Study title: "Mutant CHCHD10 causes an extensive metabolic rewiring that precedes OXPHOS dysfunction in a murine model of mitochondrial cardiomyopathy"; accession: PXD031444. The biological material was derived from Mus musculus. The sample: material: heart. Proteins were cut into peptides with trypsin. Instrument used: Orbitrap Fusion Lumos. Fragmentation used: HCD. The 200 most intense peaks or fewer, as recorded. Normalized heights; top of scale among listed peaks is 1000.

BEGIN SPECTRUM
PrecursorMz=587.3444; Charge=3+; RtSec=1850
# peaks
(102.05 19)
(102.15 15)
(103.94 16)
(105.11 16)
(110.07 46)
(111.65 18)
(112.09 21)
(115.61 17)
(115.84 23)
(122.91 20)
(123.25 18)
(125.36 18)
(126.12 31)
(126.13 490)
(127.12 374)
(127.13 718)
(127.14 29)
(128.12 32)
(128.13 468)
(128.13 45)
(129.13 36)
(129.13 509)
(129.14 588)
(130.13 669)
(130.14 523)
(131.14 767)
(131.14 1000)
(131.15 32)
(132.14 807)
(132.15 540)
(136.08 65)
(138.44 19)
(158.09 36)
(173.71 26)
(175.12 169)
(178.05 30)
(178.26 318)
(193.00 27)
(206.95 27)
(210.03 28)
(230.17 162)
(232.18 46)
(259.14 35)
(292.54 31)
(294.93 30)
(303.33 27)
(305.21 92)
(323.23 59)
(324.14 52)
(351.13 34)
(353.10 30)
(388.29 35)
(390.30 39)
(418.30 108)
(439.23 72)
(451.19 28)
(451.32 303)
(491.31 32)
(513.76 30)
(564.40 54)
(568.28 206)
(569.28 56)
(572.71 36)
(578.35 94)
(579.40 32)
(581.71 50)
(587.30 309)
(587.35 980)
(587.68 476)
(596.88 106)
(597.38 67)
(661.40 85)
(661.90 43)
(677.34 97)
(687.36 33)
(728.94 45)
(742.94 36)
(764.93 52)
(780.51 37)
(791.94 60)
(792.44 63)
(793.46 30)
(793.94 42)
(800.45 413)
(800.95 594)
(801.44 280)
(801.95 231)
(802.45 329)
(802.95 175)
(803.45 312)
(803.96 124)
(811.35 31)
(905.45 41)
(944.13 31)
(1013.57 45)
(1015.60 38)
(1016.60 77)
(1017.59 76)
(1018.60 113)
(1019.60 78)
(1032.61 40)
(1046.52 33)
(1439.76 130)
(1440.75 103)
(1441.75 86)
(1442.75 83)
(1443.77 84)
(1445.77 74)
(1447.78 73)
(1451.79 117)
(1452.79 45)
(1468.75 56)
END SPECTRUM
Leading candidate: [+304.2071]-IVK[+304.2071]QDEYTR
Match confidence: 98%
Other candidates: none
Mods: a TMTpro tag on the N-terminus and a TMTpro tag on K3
Theoretical neutral mass: 1759.0125 Da
Explained intensity: 53%
Taxon: Mus musculus
Neutral mass: 1759.011 Da
Labelled peaks: 131.14 = reporter; 132.14 = reporter; 131.14 = reporter; 127.13 = reporter; 130.13 = reporter; 129.14 = reporter; 132.15 = reporter; 130.14 = reporter; 129.13 = reporter; 126.13 = reporter; 128.13 = reporter; 127.12 = reporter; 568.28 = y4+; 175.12 = y1+; 418.30 = b1+; 596.88 = b5++; 305.21 = intact tag; 661.40 = b6++; 439.23 = y3+; 597.38 = b5++ iso1; 136.08 = imm(Y); 569.28 = y4+ iso1; 128.13 = reporter; 661.90 = b6++ iso1; 390.30 = a1+; 158.09 = y1-NH3+; 742.94 = b7++; 129.13 = reporter; 259.14 = y2-NH3+; 131.15 = reporter; 128.12 = reporter; 126.12 = reporter; 811.35 = y6+; 793.46 = b8++; 127.14 = reporter; 112.09 = imm(R-NH3); 102.05 = imm(E)